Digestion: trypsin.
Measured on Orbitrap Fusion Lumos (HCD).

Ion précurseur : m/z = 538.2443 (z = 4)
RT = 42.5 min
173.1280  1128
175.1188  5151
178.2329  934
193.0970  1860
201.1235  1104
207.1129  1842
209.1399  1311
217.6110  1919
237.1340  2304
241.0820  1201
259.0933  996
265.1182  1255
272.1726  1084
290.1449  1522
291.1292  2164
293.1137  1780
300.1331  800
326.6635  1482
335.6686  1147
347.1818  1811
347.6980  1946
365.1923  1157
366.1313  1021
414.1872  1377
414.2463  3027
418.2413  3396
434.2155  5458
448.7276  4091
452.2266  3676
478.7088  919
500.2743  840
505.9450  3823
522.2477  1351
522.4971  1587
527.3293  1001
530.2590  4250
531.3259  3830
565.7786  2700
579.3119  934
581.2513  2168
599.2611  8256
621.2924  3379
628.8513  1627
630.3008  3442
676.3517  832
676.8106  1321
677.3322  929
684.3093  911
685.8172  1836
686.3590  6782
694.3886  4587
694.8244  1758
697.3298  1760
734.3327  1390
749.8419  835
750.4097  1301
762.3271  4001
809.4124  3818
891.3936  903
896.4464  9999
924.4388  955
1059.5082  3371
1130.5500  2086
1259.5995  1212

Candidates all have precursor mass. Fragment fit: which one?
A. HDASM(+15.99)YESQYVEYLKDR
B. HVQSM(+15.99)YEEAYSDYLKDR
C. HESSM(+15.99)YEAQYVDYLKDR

B fits best. Count the b and y ions that match: 7 for A, 22 for B and 7 for C.

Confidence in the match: 0.99
What each peak is: 896.4464 = y7; 599.2611 = b5; 434.2155 = b4-H2O; 175.1188 = y1; 694.3886 = y5; 530.2590 = y8++; 448.7276 = y7++; 762.3271 = b6; 531.3259 = y4; 809.4124 = y6; 452.2266 = b4; 630.3008 = y10++; 418.2413 = y3; 621.2924 = y10-H2O++; 1059.5082 = y8; 565.7786 = y9++; 237.1340 = b2; 581.2513 = b5-H2O; 291.1292 = b5-H2O++; 1130.5500 = y9; 347.6980 = y5++; 217.6110 = b4-H2O++; 685.8172 = y11-H2O++; 347.1818 = b3-H2O; 293.1137 = int YE; 694.8244 = y11++; 522.4971 = parent-CH4SO++++ 13C; 290.1449 = y2; 734.3327 = a6; 522.2477 = parent-CH4SO++++; 209.1399 = a2; 265.1182 = int YE-CO; 1259.5995 = y10; 241.0820 = int EE-H2O; 365.1923 = b3; 366.1313 = int YSD; 259.0933 = int EE; 300.1331 = b5++